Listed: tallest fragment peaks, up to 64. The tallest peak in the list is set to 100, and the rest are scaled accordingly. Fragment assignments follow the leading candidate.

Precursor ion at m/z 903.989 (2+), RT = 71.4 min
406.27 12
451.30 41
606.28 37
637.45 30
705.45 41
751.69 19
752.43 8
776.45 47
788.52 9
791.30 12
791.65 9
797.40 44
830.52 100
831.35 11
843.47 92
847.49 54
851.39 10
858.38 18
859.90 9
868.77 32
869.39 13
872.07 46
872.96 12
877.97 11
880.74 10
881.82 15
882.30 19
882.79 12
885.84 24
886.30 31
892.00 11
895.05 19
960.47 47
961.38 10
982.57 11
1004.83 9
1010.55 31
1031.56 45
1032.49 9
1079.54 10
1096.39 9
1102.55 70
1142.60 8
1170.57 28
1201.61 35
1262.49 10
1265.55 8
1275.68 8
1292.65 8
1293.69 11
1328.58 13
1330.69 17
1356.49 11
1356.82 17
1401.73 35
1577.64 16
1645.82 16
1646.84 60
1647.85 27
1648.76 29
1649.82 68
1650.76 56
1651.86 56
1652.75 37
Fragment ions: y1 451.30; y2 637.45; y3 797.40; y4 960.47; y5 1031.56; y6 1102.55; y7 1201.61; y8 1330.69; y9 1401.73; b1 406.27; b3 606.28; b4 705.45; b5 776.45; b6 847.49; b7 1010.55; b8 1170.57; a7 982.57; a8 1142.60; precursor-H2O^2 895.05; y4 isotope 961.38; y5 isotope 1032.49
Likeliest peptide: [TMTpro]-TAEVAAYC[Carbamidomethyl]WK[TMTpro]
Reliability: 99%
Calculated monoisotopic mass: 1805.9631 Da
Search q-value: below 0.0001
From protein: 3-dehydroquinate synthase (aroB, A0A291Q465)
Residues: 83-92
Neutral mass: 1805.963 Da
Order not shown by the fragments: none

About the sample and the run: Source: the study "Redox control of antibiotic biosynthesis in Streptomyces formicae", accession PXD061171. Sample source (organism): Streptomyces formicae. Recorded for this sample: material: whole-cell biomass; medium: SFM agar; time: 5 days growth. Enzymatic digestion was performed using trypsin. Fragment spectra were generated by CID and measured on Orbitrap Eclipse. Fragment tolerance: 0.5 m/z.